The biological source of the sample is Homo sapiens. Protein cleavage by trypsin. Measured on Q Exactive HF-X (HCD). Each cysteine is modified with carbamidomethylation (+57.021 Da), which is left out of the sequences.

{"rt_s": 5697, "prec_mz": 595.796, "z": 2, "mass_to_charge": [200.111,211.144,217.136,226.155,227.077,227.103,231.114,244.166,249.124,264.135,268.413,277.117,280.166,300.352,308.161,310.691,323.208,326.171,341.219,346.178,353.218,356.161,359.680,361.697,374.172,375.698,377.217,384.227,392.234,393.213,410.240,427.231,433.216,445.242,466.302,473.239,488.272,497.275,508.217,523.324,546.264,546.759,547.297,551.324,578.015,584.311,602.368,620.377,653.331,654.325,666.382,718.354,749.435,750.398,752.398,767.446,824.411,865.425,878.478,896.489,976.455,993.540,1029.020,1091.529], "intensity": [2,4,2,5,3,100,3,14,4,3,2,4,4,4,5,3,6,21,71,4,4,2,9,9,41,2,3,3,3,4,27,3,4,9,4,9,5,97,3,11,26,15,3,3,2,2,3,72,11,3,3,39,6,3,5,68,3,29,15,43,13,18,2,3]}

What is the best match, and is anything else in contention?
VPEFPLS(+79.97)PPK (secure, 99%)

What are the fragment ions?
211.144: PL internal, 226.155: y2-H2O, 227.103: PE internal, 244.166: y2, 249.124: EF-CO internal, 277.117: EF internal, 308.161: b3-H2O, 310.691: y6-H3PO4²⁺, 323.208: y3-H2O, 326.171: b3, 341.219: y3, 356.161: PEF-H2O internal, 359.680: y6²⁺, 374.172: PEF internal, 384.227: y7-H3PO4²⁺, 410.240: y4-H3PO4, 433.216: y7²⁺, 445.242: a4, 473.239: b4, 497.275: y9-H3PO4²⁺, 508.217: y4, 523.324: y5-H3PO4, 546.264: y9²⁺, 584.311: PEFPL internal, 620.377: y6-H3PO4, 718.354: y6, 752.398: b7-H3PO4, 767.446: y7-H3PO4, 865.425: y7, 896.489: y8-H3PO4, 976.455: y8-H2O, 993.540: y9-H3PO4, 1091.529: y9

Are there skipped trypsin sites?
There are none.